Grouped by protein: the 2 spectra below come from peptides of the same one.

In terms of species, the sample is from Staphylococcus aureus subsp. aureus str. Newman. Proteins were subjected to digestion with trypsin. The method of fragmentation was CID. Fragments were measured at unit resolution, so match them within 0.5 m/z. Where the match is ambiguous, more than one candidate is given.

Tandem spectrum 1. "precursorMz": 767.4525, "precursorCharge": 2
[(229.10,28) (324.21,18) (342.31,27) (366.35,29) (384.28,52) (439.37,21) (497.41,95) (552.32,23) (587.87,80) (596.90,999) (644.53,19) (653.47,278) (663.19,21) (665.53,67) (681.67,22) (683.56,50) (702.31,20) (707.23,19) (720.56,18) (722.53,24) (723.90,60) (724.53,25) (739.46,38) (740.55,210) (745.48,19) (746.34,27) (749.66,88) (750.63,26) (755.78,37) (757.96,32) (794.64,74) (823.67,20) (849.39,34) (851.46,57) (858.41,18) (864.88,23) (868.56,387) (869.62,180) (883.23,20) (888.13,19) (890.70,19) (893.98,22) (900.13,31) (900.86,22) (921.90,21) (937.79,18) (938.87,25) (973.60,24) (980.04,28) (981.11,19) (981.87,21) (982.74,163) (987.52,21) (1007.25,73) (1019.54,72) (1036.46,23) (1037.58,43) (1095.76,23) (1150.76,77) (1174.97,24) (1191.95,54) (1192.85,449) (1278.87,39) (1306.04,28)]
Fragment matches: y3 = 384.28, y4 = 497.41, y6 = 683.56, y7 = 740.55, y8 = 869.62, y9 = 982.74, y10 = 1095.76, y11 = 1192.85, y11++ = 596.90, y12 = 1306.04, y12++ = 653.47, b2 = 229.10, b3 = 342.31, b4 = 439.37, b5 = 552.32, b7 = 794.64, b10 = 1037.58, b11 = 1150.76, b12 = 1278.87, y3-H2O = 366.35, y7-H2O = 722.53, y11-H2O++ = 587.87, a8 = 823.67
Top candidate: DILPILEGSVIQTK[Label:13C(6)15N(2)]
Match confidence: confident, 99%

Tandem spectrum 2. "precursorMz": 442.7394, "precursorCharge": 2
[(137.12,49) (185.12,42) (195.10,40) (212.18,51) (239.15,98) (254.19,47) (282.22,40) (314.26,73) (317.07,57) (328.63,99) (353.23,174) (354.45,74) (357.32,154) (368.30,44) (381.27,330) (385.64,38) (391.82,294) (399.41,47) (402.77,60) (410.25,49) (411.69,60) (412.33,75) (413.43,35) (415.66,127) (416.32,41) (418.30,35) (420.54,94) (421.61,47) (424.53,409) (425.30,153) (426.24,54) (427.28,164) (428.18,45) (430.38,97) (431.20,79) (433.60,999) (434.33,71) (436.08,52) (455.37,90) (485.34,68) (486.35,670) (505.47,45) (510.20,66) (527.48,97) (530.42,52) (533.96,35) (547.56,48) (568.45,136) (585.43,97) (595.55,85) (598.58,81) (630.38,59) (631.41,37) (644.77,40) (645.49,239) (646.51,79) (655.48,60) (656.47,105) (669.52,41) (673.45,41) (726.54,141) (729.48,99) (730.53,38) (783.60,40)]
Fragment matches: y1 = 185.12, y3 = 357.32, y4 = 486.35, y5 = 585.43, y6 = 656.47, b4 = 399.41, y2-NH3 = 239.15, y5-NH3 = 568.45, b3-H2O = 282.22, b4-H2O = 381.27, precursor-H2O++ = 433.60
Top candidate: EVAVETAR[Label:13C(6)15N(4)]
Match confidence: confident, 99%

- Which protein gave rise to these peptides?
  ATP-dependent protease ATPase subunit HslU (hslU, A6QGF4).

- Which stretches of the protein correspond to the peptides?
  EVAVETAR (239-246), DILPILEGSVIQTK (304-317).

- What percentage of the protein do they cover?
  22 of the 467 residues, or 5%.